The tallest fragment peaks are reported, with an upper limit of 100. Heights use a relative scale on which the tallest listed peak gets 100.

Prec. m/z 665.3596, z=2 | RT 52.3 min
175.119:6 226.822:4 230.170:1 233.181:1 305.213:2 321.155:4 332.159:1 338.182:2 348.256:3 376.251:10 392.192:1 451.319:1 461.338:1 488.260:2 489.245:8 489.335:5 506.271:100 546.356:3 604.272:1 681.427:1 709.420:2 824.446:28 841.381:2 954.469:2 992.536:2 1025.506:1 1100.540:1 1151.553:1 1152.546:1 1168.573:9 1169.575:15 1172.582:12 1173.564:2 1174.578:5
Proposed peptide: [TMTpro]-AIGYDPAYR (near certain)
Modified residues: a TMTpro tag on the N-terminus | Formula: C55[13C]7H93N13[15N]2O17 | Calculated monoisotopic mass: 1328.7049 Da | Share of listed intensity explained: 77% | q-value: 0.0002 | From protein: Uncharacterized protein (Bd2132, Q6ML85) | Location: 278-286 | Observed mass: 1328.705 Da | Residues whose order the peaks leave open: P6-A7
Assigned peaks:
m/z 506.27: y4
m/z 824.45: b5
m/z 376.25: b1
m/z 489.25: y4-17
m/z 175.12: y1
m/z 489.34: b2
m/z 321.16: y2-17
m/z 546.36: b3
m/z 348.26: a1
m/z 709.42: b4
m/z 992.54: b7
m/z 954.47: y8
m/z 305.21: cleaved tag
m/z 488.26: y4-18
m/z 841.38: y7
m/z 338.18: y2
m/z 332.16: PAY internal
m/z 392.19: y3-17
m/z 604.27: y5-17
m/z 681.43: a4
m/z 461.34: a2

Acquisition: Organism(s): Bdellovibrio bacteriovorus HD100. Sample details: strain: HD100 and K-12 MG1655; material: cell pellet; genotype: wild type; medium: Ca/HEPES buffer. Digestion enzyme: trypsin. What were the spectra measured on? Orbitrap Fusion Lumos.